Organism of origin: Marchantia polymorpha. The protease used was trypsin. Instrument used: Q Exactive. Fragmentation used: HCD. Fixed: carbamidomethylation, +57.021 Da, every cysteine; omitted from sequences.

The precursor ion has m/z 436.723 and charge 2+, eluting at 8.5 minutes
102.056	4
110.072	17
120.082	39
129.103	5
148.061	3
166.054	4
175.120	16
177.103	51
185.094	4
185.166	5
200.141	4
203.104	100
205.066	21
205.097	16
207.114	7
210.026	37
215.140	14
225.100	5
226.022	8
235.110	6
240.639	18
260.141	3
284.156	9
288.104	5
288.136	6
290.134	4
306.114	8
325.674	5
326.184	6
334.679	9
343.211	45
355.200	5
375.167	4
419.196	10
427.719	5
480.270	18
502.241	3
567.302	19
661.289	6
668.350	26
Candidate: GFTSHPAR - 99%
Mods: none
Theoretical neutral mass: 871.4300 Da
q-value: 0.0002
Neutral mass: 871.431 Da
Stretches of unproven order: G1-F2, P6-A7
Identified fragments: 110.072: immonium H, 120.082: immonium F, 175.120: y1, 177.103: a2, 205.097: b2, 225.100: int SH, 240.639: y4++, 284.156: y5++, 288.136: b3-H2O, 325.674: y6-H2O++, 326.184: y3-NH3, 334.679: y6++, 343.211: y3, 375.167: b4-H2O, 427.719: precursor-H2O++, 480.270: y4, 567.302: y5, 668.350: y6